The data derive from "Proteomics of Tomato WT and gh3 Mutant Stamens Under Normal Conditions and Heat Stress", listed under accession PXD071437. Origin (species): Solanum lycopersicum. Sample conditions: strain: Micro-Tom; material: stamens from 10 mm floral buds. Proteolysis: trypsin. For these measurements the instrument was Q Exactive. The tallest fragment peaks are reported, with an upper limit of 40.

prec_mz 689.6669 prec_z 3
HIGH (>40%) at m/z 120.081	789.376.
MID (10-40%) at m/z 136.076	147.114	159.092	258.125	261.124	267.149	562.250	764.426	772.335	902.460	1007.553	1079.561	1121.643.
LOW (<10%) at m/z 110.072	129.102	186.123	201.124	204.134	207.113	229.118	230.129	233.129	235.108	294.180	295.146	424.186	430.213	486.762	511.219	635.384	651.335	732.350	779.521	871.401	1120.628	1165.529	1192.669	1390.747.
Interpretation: FFPYYSFNVLGGLDNEGK
Probability correct: 0.90
Calculated mass: 2065.9785 Da; Mass error: +0.2 ppm; Matched intensity: 69%; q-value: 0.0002; Protein: Proteasome subunit beta (LOC101266585, K4BB06); Protein positions: 107-124; Organism: Solanum lycopersicum; Observed mass: 2065.979 Da; Order not fixed by the main ion series: P3-V9, G12-L13, D14-E16
Fragment annotation: immonium F 120.081 | y1-H2O 129.102 | immonium Y 136.076 | y1 147.114 | y2-H2O 186.123 | int. LD-CO 201.124 | y2 204.134 | int. SF-CO 207.113 | int. LD 229.118 | int. PY-CO 233.129 | int. SF 235.108 | int. PY 261.124 | a2 267.149 | b2 295.146 | int. PYY 424.186 | int. PYYS 511.219 | y5 562.250 | y7 732.350 | y8-NH3 772.335 | y8 789.376 | y9 902.460 | b9 1165.529